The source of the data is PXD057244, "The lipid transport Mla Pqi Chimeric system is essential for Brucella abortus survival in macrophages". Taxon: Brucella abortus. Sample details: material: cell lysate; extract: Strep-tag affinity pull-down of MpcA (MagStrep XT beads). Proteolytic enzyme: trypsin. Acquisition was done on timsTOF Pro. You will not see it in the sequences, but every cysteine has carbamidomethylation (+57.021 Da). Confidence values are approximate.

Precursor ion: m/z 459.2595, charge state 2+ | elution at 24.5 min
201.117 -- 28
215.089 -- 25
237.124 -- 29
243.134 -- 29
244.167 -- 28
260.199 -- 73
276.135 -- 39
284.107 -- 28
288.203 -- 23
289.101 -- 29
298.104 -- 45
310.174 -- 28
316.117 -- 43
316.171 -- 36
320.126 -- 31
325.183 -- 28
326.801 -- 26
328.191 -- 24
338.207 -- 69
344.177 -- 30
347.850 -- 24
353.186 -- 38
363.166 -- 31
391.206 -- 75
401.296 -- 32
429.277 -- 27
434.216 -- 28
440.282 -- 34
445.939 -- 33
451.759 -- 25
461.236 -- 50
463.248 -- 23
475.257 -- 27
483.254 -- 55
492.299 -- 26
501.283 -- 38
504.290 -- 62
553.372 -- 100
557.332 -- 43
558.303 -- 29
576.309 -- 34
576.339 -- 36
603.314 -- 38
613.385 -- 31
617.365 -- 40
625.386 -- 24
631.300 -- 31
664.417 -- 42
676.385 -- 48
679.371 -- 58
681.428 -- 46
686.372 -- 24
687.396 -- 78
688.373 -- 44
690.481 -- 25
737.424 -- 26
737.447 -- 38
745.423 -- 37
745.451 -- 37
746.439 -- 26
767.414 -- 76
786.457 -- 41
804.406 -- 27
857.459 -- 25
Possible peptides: {"ATQLLM(+15.99)PK": 0.90}
Elemental formula: C40H72N10O12S
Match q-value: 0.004
Protein's organism: Brucella abortus
Neutral mass: 916.504 Da
Peak identities: y2 (244.167) | y3 (391.206) | y4 (504.290) | y5 (617.365) | y6 (745.423) | y5-CH4SO (553.372)